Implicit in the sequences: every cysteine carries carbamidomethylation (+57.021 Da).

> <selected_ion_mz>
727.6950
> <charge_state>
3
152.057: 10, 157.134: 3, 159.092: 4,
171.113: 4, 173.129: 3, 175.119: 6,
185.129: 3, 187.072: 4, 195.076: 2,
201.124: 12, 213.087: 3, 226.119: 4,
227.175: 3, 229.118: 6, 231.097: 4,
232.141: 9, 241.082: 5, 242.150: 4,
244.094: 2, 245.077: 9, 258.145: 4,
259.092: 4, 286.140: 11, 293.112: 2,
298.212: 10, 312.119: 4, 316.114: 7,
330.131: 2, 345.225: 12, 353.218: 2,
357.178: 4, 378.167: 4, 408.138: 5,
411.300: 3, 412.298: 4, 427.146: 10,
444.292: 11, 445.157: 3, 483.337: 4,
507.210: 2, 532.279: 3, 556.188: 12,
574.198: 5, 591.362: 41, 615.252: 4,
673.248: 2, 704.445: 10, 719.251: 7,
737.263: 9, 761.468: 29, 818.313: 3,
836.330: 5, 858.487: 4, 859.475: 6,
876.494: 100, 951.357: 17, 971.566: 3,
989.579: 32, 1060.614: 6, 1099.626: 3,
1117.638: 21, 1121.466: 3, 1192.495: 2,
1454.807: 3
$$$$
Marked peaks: 175.119 [y(1) +R], 232.141 [y(2) +G], 345.225 [y(3) +L], 444.292 [y(4) +V], 591.362 [y(5) +F], 704.445 [y(6) +I], 761.468 [y(7) +G], 876.494 [y(8) +N[Deamidated]], 989.579 [y(9) +L], 1060.614 [y(10) +A], 1117.638 [y(11) +G], 259.092 [b(2) +EE], 330.131 [b(3) +A], 445.157 [b(4) +D], 574.198 [b(5) +E], 737.263 [b(6) +Y], 836.330 [b(7) +V], 951.357 [b(8) +D], 1121.466 [b(10) +IG], 1192.495 [b(11) +A], 859.475 [y(8)-NH3], 241.082 [b(2)-H2O], 312.119 [b(3)-H2O], 427.146 [b(4)-H2O], 556.188 [b(5)-H2O], 719.251 [b(6)-H2O], 818.313 [b(7)-H2O], 231.097 [a(2)], 157.134 [internal-AL-CO], 171.113 [internal-IG], 185.129 [internal-AL], 187.072 [internal-AD], 201.124 [internal-DI-CO], 229.118 [internal-DI], 242.150 [internal-IGA], 245.077 [internal-DE], 286.140 [internal-DIG], 293.112 [internal-EY], 316.114 [internal-EAD], 357.178 [internal-DIGA], 378.167 [internal-YVD], 408.138 [internal-DEY], 507.210 [internal-DEYV]
Sequences that fit: {"EEADEYVDIGALN[Deamidated]GIFVLGR": "99%"}
Mods: deamidation on N13
Calculated monoisotopic mass: 2180.0637 Da
Mass error: -0.3 ppm
Share of listed intensity explained: 85%
Backbone bonds with an ion: 18 of 19
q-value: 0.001
Precursor neutral mass: 2180.063 Da

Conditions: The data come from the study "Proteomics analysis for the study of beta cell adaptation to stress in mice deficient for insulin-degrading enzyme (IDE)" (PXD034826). organism=Mus musculus. Conditions of this sample: strain: NOD; material: pancreatic islets. The digest was prepared with trypsin. These spectra were measured on timsTOF. Fragments with a clear isotope pattern were recalculated as singly charged ions.